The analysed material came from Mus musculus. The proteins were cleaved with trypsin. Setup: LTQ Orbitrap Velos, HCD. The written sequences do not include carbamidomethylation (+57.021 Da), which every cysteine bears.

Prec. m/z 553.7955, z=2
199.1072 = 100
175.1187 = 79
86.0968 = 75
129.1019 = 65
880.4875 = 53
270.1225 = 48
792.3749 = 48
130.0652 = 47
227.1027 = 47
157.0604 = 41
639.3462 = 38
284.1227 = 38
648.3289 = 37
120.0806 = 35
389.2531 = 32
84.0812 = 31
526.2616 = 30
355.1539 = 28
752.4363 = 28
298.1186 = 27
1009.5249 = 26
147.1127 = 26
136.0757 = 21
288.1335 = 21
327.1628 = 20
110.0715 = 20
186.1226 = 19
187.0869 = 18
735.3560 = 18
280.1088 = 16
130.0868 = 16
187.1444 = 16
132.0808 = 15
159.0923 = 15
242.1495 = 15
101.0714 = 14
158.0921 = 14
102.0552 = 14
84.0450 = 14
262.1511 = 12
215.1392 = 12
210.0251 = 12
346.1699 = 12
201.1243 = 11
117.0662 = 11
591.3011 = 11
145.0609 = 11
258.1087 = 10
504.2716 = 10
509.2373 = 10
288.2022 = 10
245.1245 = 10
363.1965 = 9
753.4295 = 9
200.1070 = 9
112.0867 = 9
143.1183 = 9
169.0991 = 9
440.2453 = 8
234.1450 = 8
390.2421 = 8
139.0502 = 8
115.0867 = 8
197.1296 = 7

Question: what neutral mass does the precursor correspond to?
1105.576 Da, found by subtracting 1.00728 from the m/z and multiplying the difference by 2.

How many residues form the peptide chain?
A total of 10 residues.

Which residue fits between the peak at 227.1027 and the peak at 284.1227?
The two peaks differ by 57.0200; this matches glycine (G), residue mass 57.0215.

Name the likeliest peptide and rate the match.
PEGAIIYTSR, very strong

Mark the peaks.
mz,ion
175.1187,y1
262.1511,y2
363.1965,y3
526.2616,y4
639.3462,y5
752.4363,y6
880.4875,y8
1009.5249,y9
227.1027,b2
284.1227,b3
158.0921,y1-NH3
245.1245,y2-NH3
346.1699,y3-NH3
509.2373,y4-NH3
199.1072,a2
242.1495,int(GAI)
258.1087,int(EGA)
84.0450,Imm-E-H2O
86.0968,Imm-L/I
102.0552,Imm-E
112.0867,Imm-R-NH3
136.0757,Imm-Y

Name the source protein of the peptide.
Phosphoribosylformylglycinamidine synthase (Pfas, Q5SUR0), residues 532 to 541.

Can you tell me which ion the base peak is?
m/z 199.1072 represents a2, namely the first 2 residues (PE), charge 1+, minus CO.

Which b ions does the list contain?
b2 and b3.

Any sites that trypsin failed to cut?
Missed cleavages: none.